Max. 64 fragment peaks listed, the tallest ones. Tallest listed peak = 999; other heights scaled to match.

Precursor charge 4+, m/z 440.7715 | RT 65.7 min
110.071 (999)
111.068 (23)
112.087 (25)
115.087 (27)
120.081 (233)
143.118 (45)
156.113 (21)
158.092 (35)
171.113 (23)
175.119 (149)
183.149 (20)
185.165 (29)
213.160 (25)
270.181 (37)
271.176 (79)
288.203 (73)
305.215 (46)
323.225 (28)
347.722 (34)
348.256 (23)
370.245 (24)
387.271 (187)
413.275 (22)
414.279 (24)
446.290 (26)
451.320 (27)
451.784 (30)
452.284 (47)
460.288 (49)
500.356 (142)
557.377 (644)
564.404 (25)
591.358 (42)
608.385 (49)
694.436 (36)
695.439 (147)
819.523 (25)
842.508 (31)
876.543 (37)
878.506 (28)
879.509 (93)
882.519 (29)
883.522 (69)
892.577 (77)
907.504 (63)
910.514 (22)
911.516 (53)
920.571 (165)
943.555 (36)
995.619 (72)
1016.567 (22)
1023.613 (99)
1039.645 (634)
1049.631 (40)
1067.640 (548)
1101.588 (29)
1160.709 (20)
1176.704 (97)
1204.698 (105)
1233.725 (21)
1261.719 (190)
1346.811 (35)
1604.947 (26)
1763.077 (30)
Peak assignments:
110.071	immonium H
112.087	immonium R-17
120.081	immonium F
143.118	int GL-28
158.092	y1-17
171.113	int GL
175.119	y1
185.165	int LV-28
213.160	int LV
270.181	int GLV
271.176	y2-17
288.203	y2
305.215	cleaved tag
347.722	y6(2+)
370.245	y3-17
387.271	y3
452.284	b1
460.288	b5(2+)
500.356	y4
557.377	y5
591.358	b2-17
608.385	b2
694.436	y6
What it could be:
- [TMTpro]-FRPLTFHGLVLR (0.99)
Formula: C78[13C]7H135N21[15N]2O17
Precursor mass error: -0.7 ppm
Share of listed intensity explained: 49%
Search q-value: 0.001
Protein match: Chloride channel protein (Clcn6, A6IU39)
Location: 737-748
Taxon: Rattus norvegicus

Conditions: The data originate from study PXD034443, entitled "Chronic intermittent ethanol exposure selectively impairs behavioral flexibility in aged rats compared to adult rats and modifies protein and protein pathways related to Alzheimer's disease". The sample under study is from Rattus norvegicus. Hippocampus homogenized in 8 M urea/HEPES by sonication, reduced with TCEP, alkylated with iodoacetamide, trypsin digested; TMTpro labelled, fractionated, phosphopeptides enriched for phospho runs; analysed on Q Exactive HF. Protein cleavage by trypsin. What were the spectra measured on? Q Exactive HF.